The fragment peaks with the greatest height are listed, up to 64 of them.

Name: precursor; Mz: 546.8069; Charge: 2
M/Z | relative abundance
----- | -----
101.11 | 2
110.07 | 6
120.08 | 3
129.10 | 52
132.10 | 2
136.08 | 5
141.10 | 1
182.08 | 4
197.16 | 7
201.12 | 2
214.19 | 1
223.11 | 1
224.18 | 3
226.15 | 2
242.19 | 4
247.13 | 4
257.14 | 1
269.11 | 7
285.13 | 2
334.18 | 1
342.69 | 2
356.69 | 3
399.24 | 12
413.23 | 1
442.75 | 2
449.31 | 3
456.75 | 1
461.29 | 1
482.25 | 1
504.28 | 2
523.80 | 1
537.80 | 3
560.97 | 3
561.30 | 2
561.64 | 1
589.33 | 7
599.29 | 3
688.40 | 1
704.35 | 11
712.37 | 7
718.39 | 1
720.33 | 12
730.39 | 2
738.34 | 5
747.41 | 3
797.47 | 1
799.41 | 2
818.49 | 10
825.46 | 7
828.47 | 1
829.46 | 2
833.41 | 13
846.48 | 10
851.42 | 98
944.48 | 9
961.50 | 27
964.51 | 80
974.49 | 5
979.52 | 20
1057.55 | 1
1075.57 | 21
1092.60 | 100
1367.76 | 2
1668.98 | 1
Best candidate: KLFDRSVDL
Confidence: almost certain, 99%
Source protein: Protein lin-37 homolog (LIN37, Q96GY3) | Precursor neutral mass: 1091.599 Da
Peak identities:
1092.60 → precursor
851.42 → y7
964.51 → y8
961.50 → b8
833.41 → y7-H2O
704.35 → y6
846.48 → b7
818.49 → a7
944.48 → b8-NH3
589.33 → y5
242.19 → b2
247.13 → y2
120.08 → F immonium
747.41 → b6
224.18 → b2-H2O
537.80 → precursor-H2O++
132.10 → y1
504.28 → b4
101.11 → a1
730.39 → b6-NH3
829.46 → b7-NH3
214.19 → a2
828.47 → b7-H2O

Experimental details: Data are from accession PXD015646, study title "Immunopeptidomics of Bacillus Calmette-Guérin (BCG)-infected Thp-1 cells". Recorded for this sample: organism: Homo sapiens infected with Mycobacterium bovis BCG; strain: THP-1; material: macrophage-like cells (PMA-differentiated); treatment: infection with BCG-GFP; extract: HLA class I-bound peptides (W6/32 immunoprecipitation); fraction: pooled even HPLC fractions. No digest: the peptides were measured without adding a protease. Instrument of acquisition: Orbitrap Fusion Lumos.